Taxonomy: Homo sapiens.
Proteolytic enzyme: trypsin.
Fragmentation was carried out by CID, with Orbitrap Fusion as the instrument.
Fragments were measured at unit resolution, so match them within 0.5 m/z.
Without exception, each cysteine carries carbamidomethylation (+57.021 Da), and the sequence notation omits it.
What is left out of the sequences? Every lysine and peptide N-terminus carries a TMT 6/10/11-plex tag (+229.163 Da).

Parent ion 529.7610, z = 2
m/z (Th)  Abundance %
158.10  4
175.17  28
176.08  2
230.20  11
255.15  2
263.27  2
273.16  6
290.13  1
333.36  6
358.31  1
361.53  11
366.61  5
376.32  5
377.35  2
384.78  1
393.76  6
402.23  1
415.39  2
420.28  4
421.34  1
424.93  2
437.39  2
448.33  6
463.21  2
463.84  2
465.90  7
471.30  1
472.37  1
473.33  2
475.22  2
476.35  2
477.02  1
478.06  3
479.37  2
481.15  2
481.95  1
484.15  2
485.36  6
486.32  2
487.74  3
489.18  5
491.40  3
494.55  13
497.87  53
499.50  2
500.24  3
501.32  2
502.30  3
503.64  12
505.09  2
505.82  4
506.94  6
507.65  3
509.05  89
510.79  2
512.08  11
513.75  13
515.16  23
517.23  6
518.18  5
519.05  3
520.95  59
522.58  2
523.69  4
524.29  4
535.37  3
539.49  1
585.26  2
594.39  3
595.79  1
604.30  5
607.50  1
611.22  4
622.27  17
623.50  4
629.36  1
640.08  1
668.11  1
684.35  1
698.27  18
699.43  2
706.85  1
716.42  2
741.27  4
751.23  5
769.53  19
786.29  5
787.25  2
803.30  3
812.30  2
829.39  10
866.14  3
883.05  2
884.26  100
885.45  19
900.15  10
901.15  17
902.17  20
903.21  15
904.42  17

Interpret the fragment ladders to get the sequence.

Precursor m/z 529.7610 at 2+ works out to 1057.507 Da neutral mass.

We read the y series from the C-terminus, starting from water plus a proton (19.018):
y1 175.17: +156.15 = R
y ion 524.29: +349.12 = a gap (could be W + Y, in either order)
y ion 611.22: +86.93 = S
y ion 698.27: +87.05 = S
Whole peptide (MH+) minus the last y ion: 360.24 = M with the terminal +229.16

From a start of one proton (1.007), the b ions read from the N-terminal end:
b2 448.33: +447.32 = a gap (could be A + F, or A + M(+15.99), or M + S, after taking off the terminal +229.16, in either order)
b3 535.37: +87.04 = S
b4 622.27: +86.90 = S
b5 769.53: +147.26 = F
b6 884.26: +114.73 = D
Subtract the last b ion from the whole peptide (MH+, less water): 156.24 = R

With a calculated mass of 1057.507 Da, MSSSFDR is the matched peptide.

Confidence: firm, 99%
Annotation: 884.26 -> b6 | 520.95 -> prec-H2O(2+) | 175.17 -> y1 | 885.45 -> b6 M+1 | 769.53 -> b5 | 698.27 -> y6 | 622.27 -> b4 | 333.36 -> a1 | 448.33 -> b2 | 273.16 -> y2-NH3 | 517.23 -> b3-H2O | 604.30 -> b4-H2O | 524.29 -> y4 | 611.22 -> y5 | 158.10 -> y1-NH3 | 535.37 -> b3 | 699.43 -> y6 M+1